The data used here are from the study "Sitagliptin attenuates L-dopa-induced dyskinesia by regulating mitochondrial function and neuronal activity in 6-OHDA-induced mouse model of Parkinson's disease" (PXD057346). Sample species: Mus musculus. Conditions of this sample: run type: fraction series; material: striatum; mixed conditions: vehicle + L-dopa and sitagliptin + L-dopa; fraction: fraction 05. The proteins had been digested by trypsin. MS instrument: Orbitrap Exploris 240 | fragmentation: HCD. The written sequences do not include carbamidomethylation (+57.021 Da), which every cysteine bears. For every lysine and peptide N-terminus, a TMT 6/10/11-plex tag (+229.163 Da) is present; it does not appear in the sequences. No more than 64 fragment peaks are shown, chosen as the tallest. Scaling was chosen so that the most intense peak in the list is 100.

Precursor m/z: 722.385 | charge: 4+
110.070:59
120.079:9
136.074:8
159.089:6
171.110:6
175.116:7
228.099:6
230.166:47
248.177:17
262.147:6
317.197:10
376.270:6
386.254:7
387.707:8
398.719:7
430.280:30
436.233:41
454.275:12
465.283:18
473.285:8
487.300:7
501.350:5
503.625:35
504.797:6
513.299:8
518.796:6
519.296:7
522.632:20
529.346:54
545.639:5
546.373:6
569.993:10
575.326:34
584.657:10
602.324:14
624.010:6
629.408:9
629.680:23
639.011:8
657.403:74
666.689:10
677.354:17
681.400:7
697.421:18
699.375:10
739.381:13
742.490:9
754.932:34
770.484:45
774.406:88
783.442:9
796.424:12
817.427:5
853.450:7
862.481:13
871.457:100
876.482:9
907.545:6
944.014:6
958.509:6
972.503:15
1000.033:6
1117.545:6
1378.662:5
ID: SLVQIHEKN(deam)GWYTPPKEDG
Confidence in the match: high
Other contenders: SIVQIHEKN(deam)GWYTPPKEDG - very low
These differ only by I and L, which have the same mass.
Bonds covered: 15 of 18
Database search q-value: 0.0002
Measured neutral mass: 2885.511 Da
Residues whose order the peaks leave open: K16-G19
Ion assignments, assuming the first: [(677.354, "y4"), (774.406, "y5"), (387.707, "y5++"), (871.457, "y6"), (436.233, "y6++"), (972.503, "y7"), (1378.662, "y10"), (317.197, "b1"), (430.280, "b2"), (529.346, "b3"), (657.403, "b4"), (770.484, "b5"), (907.545, "b6"), (454.275, "b6++"), (518.796, "b7++"), (697.421, "b8++"), (465.283, "b8+++"), (754.932, "b9++"), (503.625, "b9+++"), (783.442, "b10++"), (522.632, "b10+++"), (876.482, "b11++"), (584.657, "b11+++"), (639.011, "b12+++"), (853.450, "y6-H2O"), (1117.545, "y8-H2O"), (501.350, "a3"), (629.408, "a4"), (742.490, "a5"), (473.285, "int. KN(deam)"), (487.300, "int. EK"), (602.324, "int. EKN(deam)"), (681.400, "int. PPKE"), (699.375, "int. PKED"), (739.381, "int. HEKN(deam)"), (796.424, "int. PPKED"), (110.070, "immonium H"), (136.074, "immonium Y"), (159.089, "immonium W"), (230.166, "cleaved tag"), (519.296, "b7++ isotope")]